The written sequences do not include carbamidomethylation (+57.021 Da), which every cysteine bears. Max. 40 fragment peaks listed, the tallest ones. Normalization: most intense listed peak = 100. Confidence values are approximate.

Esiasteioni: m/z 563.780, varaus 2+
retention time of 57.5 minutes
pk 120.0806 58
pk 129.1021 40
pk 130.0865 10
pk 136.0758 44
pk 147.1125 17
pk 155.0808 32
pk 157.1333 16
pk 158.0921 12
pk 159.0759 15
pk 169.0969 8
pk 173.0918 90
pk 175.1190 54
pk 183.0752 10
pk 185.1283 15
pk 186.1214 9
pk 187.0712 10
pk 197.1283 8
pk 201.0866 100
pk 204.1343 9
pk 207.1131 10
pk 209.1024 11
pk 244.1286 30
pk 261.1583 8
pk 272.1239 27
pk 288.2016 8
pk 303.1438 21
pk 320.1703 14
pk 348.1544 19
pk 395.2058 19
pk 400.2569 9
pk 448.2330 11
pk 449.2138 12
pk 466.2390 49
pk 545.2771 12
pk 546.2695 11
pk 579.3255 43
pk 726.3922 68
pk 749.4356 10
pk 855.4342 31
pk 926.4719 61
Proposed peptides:
* AEAEFIAGYR - 99%
PTMs: none
Molecular formula: C51H75N13O16
Monoisotopic mass: 1125.5455 Da
Backbone bonds with an ion: 7 of 9
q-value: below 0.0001
Organism: Cupriavidus metallidurans
Order not shown by the fragments: A1-E2, G8-Y9
Explained peaks:
| m/z | ion |
|---|---|
| 120.0806 | Imm-F |
| 136.0758 | Imm-Y |
| 157.1333 | internal IA-CO |
| 158.0921 | y1-NH3 |
| 173.0918 | a2 |
| 175.1190 | y1 |
| 183.0752 | b2-H2O |
| 185.1283 | internal IA |
| 201.0866 | b2 |
| 244.1286 | a3 |
| 261.1583 | internal FI |
| 272.1239 | b3 |
| 320.1703 | y2-H2O |
| 348.1544 | internal AEF |
| 395.2058 | y3 |
| 448.2330 | y4-H2O |
| 449.2138 | y4-NH3 |
| 466.2390 | y4 |
| 579.3255 | y5 |
| 726.3922 | y6 |
| 855.4342 | y7 |
| 926.4719 | y8 |

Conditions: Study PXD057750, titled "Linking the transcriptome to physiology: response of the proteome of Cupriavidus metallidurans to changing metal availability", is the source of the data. The sample originates from Cupriavidus metallidurans CH34. Conditions of this sample: medium: Tris-buffered mineral salt medium with sodium gluconate. Digestion enzyme: trypsin. Instrument: Orbitrap Exploris 480, HCD.